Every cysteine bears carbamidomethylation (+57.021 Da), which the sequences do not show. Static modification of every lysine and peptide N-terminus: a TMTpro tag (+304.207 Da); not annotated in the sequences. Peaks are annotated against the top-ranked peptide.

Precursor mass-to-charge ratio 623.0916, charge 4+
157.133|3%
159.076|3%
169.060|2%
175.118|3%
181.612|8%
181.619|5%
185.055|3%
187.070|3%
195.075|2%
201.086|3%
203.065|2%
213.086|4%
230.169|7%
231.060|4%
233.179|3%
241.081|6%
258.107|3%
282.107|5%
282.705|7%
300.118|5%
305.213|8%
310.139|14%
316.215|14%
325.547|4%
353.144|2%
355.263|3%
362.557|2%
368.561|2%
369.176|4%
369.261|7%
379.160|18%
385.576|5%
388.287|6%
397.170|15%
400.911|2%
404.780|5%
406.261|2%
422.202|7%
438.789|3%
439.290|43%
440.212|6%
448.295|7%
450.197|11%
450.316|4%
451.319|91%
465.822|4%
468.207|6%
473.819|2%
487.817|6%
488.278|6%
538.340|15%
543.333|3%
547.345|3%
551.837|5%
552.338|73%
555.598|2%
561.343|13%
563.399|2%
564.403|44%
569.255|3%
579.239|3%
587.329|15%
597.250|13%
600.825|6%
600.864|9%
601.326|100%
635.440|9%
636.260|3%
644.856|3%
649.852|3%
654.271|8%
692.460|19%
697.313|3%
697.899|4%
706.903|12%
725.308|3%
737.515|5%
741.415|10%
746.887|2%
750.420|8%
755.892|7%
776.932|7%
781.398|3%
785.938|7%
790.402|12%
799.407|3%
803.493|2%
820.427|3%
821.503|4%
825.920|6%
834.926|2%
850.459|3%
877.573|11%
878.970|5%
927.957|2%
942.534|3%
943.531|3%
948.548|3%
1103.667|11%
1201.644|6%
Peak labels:
y1	451.319
y2	564.403
y2^2	282.705
y3	635.440
y4	692.460
y5	821.503
y10^2	644.856
b1	737.515
b1^2	369.261
b2^2	404.780
b3^2	488.278
b5	1201.644
b5^2	601.326
b6^2	649.852
b8^2	755.892
b9^2	799.407
b10^2	834.926
b12^2	927.957
y5-18	803.493
y9-18^2	587.329
b3-98	877.573
b3-98^2	439.290
b4-98^2	487.817
b5-98	1103.667
b5-98^2	552.338
b6-98^2	600.864
b8-98^2	706.903
b8-18^2	746.887
b9-98^2	750.420
b9-18^2	790.402
b10-98^2	785.938
b10-18^2	825.920
b11-98^2	850.459
b12-98^2	878.970
SA internal	159.076
EG-18 internal	169.060
DS-18 internal	185.055
EG internal	187.070
AE internal	201.086
DS internal	203.065
PD internal	213.086
AEG internal	258.107
PDS-18 internal	282.107
PDS internal	300.118
PPD internal	310.139
PPDS internal	397.170
PPDSA internal	468.207
PPDSAE internal	597.250
whole tag	305.213
Shortlist:
- KAS(ph)PEPPDSAEGALK, probability 0.99
Precursor mass error: -0.9 ppm; Explained intensity: 71%; Backbone bonds with an ion: 12 of 14; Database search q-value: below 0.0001; Protein match: Probable E3 ubiquitin-protein ligase IRF2BPL (IRF2BPL, Q9H1B7); Position in protein: 545-559; Organism: Homo sapiens; Observed mass: 2488.337 Da; Residues the ladder does not order: P4-E5, P7-D8

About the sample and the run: Taxonomy: Homo sapiens. Experimental condition: strain: RPE1; material: cells; tmt mix: wild type and Cdh1 mutant, barasertib and untreated. Peptides were generated by digestion with trypsin. Spectra were recorded on Orbitrap Eclipse using HCD fragmentation.